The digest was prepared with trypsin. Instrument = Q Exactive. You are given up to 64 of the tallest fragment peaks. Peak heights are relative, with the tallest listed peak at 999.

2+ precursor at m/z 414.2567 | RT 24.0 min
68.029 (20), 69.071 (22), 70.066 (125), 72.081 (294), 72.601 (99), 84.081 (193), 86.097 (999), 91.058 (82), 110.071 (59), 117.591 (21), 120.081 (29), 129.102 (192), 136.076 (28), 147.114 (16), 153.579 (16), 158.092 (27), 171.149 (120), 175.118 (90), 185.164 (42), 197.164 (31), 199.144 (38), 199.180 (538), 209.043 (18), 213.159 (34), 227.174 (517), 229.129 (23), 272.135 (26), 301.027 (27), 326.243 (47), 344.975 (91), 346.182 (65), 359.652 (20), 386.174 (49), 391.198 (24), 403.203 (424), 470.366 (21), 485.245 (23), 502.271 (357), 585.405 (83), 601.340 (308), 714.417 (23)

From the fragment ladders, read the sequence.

Neutral mass 826.499 Da (precursor m/z 414.2567, 2+).

In the y series, reading runs from the C-terminus and begins at water plus a proton (19.018):
y1 175.118: +156.100 = R
y(n) 346.182: +171.064 = perhaps G + N (order unknown)
y(n) 403.203: +57.021 = G
y(n) 502.271: +99.068 = V
y(n) 601.340: +99.069 = V
y(n) 714.417: +113.077 = L/I
Last y -> MH+ (whole peptide): 113.09 = L/I

With a proton (1.007) as the starting point, the b ladder from the N-terminus reads:
b2 227.174: +226.167 = perhaps L/I + L/I
b3 326.243: +99.069 = V

That gives LLVVG[171.064]R; these steps do not settle the rest. Read L as L or I.

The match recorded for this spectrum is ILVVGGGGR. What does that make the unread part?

GGG weighs 171.064, for the gap of 171.064.
Calculated mass 826.502 Da; observed 826.499 Da.

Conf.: 99%
Fragment annotation:
175.118: y1+
346.182: y4+
403.203: y5+
502.271: y6+
601.340: y7+
714.417: y8+
227.174: b2+
326.243: b3+
158.092: y1-NH3+
272.135: y3-NH3+
386.174: y5-NH3+
485.245: y6-NH3+
199.180: a2+
171.149: internal VV-CO
185.164: internal LV-CO
199.144: internal VV
213.159: internal LV
72.081: imm. V
86.097: imm. L/I